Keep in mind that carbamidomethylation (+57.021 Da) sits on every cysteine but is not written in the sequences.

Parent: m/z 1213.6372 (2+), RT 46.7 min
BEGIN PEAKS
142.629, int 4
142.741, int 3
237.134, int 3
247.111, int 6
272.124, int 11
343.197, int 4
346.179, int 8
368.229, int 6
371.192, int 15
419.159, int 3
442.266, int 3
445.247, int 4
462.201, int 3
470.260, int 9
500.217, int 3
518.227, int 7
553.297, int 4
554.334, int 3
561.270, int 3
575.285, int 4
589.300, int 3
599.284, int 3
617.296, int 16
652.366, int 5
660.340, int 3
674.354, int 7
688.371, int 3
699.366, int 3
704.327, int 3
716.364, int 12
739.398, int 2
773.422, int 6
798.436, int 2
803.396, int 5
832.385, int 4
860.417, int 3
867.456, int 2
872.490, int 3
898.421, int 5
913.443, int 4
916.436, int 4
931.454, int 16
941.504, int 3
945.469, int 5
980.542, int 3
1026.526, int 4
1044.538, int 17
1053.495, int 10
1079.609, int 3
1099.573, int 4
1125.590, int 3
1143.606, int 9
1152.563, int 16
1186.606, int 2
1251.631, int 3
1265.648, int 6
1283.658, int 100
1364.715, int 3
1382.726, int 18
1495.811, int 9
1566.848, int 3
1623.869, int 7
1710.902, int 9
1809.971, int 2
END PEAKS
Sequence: GDVVVM[+15.9949]VSGALVPSGTTNTASVHVL (99%)
PTMs: oxidation on M6; Formula: C104H176N28O36S; Error: +3.1 ppm; Cleavages seen: 15 of 24; Measured neutral mass: 2425.260 Da; Stretches of unproven order: G1-V3, G15-T16, T17-A20, S21-V22, H23-L25
Identified fragments: y13 1283.658, y14 1382.726, b11 1044.538, b6 617.296, b10 931.454, b4 371.192, b7 716.364, b3 272.124, y15 1495.811, y18 1710.902, b12 1143.606, b5 470.260, int(VVM[+15.9949]) 346.179, y17 1623.869, y13-H2O 1265.648, int(VM[+15.9949]) 247.111, y3 368.229, b7-CH4SO 652.366, b8 803.396, b11-H2O 1026.526, b6-CH4SO 553.297, int(VVVM[+15.9949]) 445.247, y11 1099.573, b10-H2O 913.443, a4 343.197, a6 589.300, int(VH) 237.134, b12-CH4SO 1079.609, a7 688.371, a5 442.266, b12-H2O 1125.590, b11-CH4SO 980.542, y16 1566.848, y5 554.334, b9 860.417, y14-H2O 1364.715, b6-H2O 599.284, y9 941.504, y12 1186.606, y19 1809.971, y15-H2O 2+ 739.398, b10-CH4SO 867.456

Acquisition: Enzyme: trypsin. Peptides were fragmented with HCD and the spectra were recorded on Orbitrap Exploris 480.